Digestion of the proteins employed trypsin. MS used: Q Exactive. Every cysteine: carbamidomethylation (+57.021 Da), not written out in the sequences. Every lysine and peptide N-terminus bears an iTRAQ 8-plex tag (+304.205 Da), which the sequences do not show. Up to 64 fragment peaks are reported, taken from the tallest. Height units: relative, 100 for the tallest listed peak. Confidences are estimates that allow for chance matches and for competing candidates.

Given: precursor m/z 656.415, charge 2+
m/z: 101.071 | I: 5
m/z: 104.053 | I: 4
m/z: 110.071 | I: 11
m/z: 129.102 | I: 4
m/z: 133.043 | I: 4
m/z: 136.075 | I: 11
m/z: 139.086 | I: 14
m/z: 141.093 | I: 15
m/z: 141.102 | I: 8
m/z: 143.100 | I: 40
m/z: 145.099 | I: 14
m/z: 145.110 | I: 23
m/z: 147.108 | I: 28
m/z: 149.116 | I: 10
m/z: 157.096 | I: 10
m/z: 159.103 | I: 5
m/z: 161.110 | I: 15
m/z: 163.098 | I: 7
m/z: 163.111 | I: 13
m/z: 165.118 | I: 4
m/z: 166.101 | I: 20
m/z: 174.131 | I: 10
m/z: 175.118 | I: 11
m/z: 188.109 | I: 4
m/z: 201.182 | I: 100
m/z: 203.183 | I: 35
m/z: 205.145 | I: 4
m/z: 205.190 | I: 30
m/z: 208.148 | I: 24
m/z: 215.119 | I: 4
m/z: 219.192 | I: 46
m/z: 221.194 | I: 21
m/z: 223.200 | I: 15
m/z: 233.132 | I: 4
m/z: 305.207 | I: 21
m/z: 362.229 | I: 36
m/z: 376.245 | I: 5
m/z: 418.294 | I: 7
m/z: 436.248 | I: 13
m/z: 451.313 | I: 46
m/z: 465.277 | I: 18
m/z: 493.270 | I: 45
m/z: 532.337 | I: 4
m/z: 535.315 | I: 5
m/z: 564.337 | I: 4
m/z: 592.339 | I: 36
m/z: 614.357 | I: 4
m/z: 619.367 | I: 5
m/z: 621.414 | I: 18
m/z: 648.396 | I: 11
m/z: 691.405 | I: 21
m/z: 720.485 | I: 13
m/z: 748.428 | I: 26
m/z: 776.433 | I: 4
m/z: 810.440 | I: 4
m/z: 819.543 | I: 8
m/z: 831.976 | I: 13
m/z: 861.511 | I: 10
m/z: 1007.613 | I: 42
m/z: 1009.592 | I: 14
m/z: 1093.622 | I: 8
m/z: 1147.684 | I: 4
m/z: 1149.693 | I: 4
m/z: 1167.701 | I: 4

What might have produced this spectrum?
GMVVGIK, fairly high, 95%

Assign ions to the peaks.
104.053 imm. M | 305.207 tag ion | 362.229 b1 | 451.313 y1 | 465.277 a2 | 493.270 b2 | 564.337 a3 | 592.339 b3 | 621.414 y3 | 691.405 b4 | 720.485 y4 | 748.428 b5 | 819.543 y5 | 861.511 b6

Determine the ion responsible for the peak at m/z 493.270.
Peak m/z 493.270 -> b2: the first 2 residues (GM), charge 1+.